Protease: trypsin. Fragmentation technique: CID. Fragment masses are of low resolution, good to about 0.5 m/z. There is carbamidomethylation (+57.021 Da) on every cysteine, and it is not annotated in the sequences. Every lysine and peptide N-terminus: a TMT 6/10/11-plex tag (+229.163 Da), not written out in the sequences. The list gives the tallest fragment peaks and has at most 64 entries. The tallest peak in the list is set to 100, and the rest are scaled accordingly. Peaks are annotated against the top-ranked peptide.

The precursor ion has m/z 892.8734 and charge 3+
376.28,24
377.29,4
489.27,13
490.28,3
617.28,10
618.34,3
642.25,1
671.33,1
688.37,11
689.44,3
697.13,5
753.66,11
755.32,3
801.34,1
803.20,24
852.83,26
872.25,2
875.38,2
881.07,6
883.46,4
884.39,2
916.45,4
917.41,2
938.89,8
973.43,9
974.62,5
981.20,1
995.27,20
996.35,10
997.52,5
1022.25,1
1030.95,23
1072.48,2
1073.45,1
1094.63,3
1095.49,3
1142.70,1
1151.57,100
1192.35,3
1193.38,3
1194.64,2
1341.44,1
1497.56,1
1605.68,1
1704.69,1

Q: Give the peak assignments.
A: y1+ = 376.28 | y2+ = 489.27 | y3+ = 617.28 | y4+ = 688.37 | y6+ = 916.45 | y7+ = 973.43 | y8+ = 1072.48 | b4+ = 642.25 | b5+ = 755.32 | b6+ = 883.46 | b11++ = 697.13 | b12++ = 753.66 | b13++ = 803.20 | b14++ = 852.83 | b15++ = 881.07 | b17++ = 995.27 | b18++ = 1030.95 | b19++ = 1094.63 | b20++ = 1151.57 | y1+ isotope = 377.29 | y2+ isotope = 490.28 | y3+ isotope = 618.34 | y4+ isotope = 689.44 | b6+ isotope = 884.39 | y6+ isotope = 917.41 | y7+ isotope = 974.62 | y8+ isotope = 1073.45

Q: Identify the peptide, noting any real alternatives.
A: NGQLIQLPVAEIVVGDIAQIK
How sure: confident
Other contenders: n/a